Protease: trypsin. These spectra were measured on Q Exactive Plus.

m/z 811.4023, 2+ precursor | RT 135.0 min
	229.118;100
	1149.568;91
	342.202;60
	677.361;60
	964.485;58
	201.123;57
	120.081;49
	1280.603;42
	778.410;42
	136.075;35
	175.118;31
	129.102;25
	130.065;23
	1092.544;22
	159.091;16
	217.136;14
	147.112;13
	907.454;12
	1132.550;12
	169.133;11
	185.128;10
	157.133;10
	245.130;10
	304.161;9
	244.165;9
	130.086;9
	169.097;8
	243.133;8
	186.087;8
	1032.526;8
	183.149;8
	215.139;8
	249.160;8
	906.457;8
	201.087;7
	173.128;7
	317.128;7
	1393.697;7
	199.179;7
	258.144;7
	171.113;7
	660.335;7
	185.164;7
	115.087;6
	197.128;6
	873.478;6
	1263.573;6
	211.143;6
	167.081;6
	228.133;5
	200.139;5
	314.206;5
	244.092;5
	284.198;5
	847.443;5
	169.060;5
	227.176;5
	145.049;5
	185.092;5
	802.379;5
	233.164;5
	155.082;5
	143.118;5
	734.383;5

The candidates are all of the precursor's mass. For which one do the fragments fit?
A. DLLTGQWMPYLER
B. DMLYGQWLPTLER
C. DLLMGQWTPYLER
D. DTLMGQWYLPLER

DLLMGQWTPYLER, listed as C. Looking at matched b and y ions, we get 7 for A, 2 for B, 11 for C and 2 for D.

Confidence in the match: very strong
Matched peaks: 136.075 is immonium Y, 159.091 is immonium W, 175.118 is y1, 186.087 is int GQ, 199.179 is int LL-CO, 201.123 is a2, 215.139 is int LE-CO, 217.136 is int LM-CO, 227.176 is int LL, 229.118 is b2, 243.133 is int LE, 245.130 is int LM, 304.161 is y2, 314.206 is a3, 317.128 is int MGQ, 342.202 is b3, 660.335 is y5-NH3, 677.361 is y5, 778.410 is y6, 964.485 is y7, 1092.544 is y8, 1132.550 is y9-NH3, 1149.568 is y9, 1263.573 is y10-NH3, 1280.603 is y10, 1393.697 is y11